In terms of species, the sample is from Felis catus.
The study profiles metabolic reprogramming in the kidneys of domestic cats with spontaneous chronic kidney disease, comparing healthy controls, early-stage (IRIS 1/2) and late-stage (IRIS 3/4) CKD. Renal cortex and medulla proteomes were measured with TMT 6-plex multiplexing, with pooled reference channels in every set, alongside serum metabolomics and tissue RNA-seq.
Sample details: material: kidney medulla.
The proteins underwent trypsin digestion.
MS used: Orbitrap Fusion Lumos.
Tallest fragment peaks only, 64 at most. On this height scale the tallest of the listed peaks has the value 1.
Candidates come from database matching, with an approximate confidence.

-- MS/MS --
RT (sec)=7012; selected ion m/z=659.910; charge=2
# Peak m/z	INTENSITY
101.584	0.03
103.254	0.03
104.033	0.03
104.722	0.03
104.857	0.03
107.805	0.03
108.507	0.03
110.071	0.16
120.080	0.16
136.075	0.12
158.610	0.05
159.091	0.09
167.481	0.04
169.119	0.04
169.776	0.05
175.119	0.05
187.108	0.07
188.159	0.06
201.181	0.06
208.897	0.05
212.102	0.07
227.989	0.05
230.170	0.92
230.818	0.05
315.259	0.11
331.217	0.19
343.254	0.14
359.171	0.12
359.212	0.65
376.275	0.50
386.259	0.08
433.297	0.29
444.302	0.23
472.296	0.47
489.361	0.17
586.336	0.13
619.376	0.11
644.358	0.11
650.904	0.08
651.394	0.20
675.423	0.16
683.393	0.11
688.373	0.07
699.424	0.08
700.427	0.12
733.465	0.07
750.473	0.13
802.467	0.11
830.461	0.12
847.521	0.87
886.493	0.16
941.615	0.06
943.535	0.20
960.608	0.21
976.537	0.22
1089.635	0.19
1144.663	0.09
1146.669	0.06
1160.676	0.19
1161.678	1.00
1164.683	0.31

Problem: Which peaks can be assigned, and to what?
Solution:
376.28,y1
489.36,y2
750.47,y4
847.52,y5
960.61,y6
359.21,b1
472.30,b2
683.39,b4
830.46,b5
331.22,a1
444.30,a2
802.47,a5
650.90,precursor-H2O^2
651.39,precursor-NH3^2
212.10,int. PN
359.17,int. PNF
120.08,Imm-F
230.17,whole tag

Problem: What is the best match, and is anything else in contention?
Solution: [+229.1629]-ELPNFLK[+229.1629], secure, 99%

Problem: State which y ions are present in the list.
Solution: y1, y2, y4, y5 and y6.

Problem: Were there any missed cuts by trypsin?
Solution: Zero missed sites.